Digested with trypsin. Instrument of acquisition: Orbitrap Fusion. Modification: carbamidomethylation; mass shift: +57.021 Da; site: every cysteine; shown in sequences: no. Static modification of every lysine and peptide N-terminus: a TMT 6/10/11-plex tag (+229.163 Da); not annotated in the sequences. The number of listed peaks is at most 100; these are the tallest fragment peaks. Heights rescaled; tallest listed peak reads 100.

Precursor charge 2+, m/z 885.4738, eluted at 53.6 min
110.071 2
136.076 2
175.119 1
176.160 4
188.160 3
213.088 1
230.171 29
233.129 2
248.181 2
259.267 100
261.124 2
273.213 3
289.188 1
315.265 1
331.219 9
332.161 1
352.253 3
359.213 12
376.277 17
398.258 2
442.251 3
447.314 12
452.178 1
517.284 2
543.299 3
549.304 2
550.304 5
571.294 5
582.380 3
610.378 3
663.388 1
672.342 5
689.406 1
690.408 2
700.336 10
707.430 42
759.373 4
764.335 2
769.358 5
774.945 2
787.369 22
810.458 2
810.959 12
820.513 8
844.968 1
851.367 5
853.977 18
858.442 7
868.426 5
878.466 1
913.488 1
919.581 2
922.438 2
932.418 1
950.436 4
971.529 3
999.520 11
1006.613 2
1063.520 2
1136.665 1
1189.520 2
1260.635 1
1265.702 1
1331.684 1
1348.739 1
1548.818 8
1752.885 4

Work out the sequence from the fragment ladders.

Neutral precursor mass: 1768.933 Da, from m/z 885.4738 at charge 2+.

y ladder as read from the C-terminus, with water plus a proton (19.018) as the base:
y1 376.277: +357.259 = K(+229.16)
y2 447.314: +71.037 = A
y3 610.378: +163.064 = Y
y4 707.430: +97.052 = P
y5 820.513: +113.083 = L/I
y6 919.581: +99.068 = V
y7 1006.613: +87.032 = S
Taking the last y ion from MH+ leaves 763.33 = residues not identified by this step

b ions, from the N-terminus, starting at a proton (1.007):
b1 359.213: +358.206 = E with the terminal +229.16
b? 764.335: +405.122 = residues not identified by this step
b? 851.367: +87.032 = S
b? 950.436: +99.069 = V
b? 1063.520: +113.084 = L/I

Combined: E[gap 405.122]SVLPYAK. These steps give only the mass of each gap. L is written for L/I.

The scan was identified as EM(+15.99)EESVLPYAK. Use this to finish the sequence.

405.122 Da is M(+15.99)EE, whose residues add up to 405.121.
The peptide's calculated mass is 1768.932 Da.

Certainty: 0.99
Peaks accounted for:
136.08: immonium Y
230.17: whole tag
331.22: a1
332.16: int. PYA
359.21: b1
376.28: y1
442.25: b2-CH4SO
447.31: y2
571.29: b3-CH4SO
610.38: y3
690.41: y4-NH3
700.34: b4-CH4SO
707.43: y4
764.34: b4
787.37: b5-CH4SO
820.51: y5
851.37: b5
919.58: y6
922.44: a6
932.42: b6-H2O
950.44: b6
999.52: b7-CH4SO
1006.61: y7
1063.52: b7